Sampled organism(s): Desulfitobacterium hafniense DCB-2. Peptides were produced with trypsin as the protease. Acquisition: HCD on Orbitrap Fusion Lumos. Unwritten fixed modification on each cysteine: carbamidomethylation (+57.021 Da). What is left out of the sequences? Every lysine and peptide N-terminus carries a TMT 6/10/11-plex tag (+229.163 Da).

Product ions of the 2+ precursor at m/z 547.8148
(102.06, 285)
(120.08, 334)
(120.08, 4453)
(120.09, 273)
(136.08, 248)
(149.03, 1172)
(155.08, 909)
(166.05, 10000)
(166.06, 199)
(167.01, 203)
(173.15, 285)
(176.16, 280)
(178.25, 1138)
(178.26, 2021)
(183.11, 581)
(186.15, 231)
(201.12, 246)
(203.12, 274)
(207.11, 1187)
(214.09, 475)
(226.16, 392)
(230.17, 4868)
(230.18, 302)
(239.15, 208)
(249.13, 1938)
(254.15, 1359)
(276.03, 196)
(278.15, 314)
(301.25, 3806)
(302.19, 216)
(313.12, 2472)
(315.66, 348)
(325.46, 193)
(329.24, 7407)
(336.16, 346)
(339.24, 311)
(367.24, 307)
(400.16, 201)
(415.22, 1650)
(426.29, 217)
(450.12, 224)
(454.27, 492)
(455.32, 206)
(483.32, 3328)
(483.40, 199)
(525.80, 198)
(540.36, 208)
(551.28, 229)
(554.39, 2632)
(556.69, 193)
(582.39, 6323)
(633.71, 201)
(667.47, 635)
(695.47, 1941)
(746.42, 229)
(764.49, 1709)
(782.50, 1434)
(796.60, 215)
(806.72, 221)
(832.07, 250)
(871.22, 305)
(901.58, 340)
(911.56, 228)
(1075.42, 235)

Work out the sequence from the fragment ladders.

With m/z 547.8148 and charge 2+, the precursor has a neutral mass of 1093.615 Da.

y series | from C-terminus | start H2O + H+ (19.018):
y1 166.05: +147.03 = M(+15.99)
y2 313.12: +147.07 = F
y3 400.16: +87.04 = S
MH+ exceeds the last y ion by 694.46, corresponding to an open gap

Start at 1.007 (a proton) and follow the b series from the N-terminus:
b1 329.24: +328.23 = V with the terminal +229.16
b2 426.29: +97.05 = P
b3 483.32: +57.03 = G
b4 582.39: +99.07 = V
b5 695.47: +113.08 = L/I
b6 782.50: +87.03 = S
Remaining mass between the last b ion and MH+ - H2O: 294.11 = possibly F + M(+15.99), or M + Y

Match = VPGVLSFM[Oxidation], mass (calc.) = 1093.604 Da. The steps do not tell L from I, so the letters chosen there are not shown by the ladders.

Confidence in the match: confident, 99%
Matched peaks:
166.05 y1
329.24 b1
582.39 b4
230.17 intact tag
120.08 imm. F
301.25 a1
483.32 b3
554.39 a4
313.12 y2
695.47 b5
249.13 y2-CH4SO
764.49 b6-H2O
782.50 b6
254.15 int(PGV)
155.08 int(PG)
667.47 a5
183.11 int(LS-H2O)
454.27 int(PGVLS)
336.16 y3-CH4SO
367.24 int(PGVL)
102.06 y1-CH4SO
201.12 int(LS)
911.56 b7-H2O
426.29 b2
455.32 a3
400.16 y3